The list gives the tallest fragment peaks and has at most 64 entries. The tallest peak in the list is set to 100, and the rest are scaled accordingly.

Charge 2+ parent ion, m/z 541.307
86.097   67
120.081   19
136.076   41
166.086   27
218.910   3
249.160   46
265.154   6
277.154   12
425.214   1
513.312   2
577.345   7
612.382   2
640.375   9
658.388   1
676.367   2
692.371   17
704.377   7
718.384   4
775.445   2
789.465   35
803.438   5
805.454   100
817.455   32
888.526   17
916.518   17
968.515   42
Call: IYIDRGVVF
Posterior probability: 0.99
Lower-ranked matches: nothing close
Modified residues: none | Calculated monoisotopic mass: 1080.5968 Da | Intensity explained: 94%
Fragment annotation:
mz,ion
86.097,imm L/I
120.081,imm F
136.076,imm Y
166.086,y1
249.160,a2
265.154,y2
277.154,b2
577.345,y5
692.371,y6
718.384,b6
789.465,a7
805.454,y7
817.455,b7
888.526,a8
916.518,b8
968.515,y8

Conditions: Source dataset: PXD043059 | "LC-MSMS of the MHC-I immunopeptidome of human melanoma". The sample was taken from Homo sapiens. Sample details: extract: MHC class I immunoprecipitated peptides. The analysis was done without digesting the sample with a protease. For these measurements the instrument was orbitrap.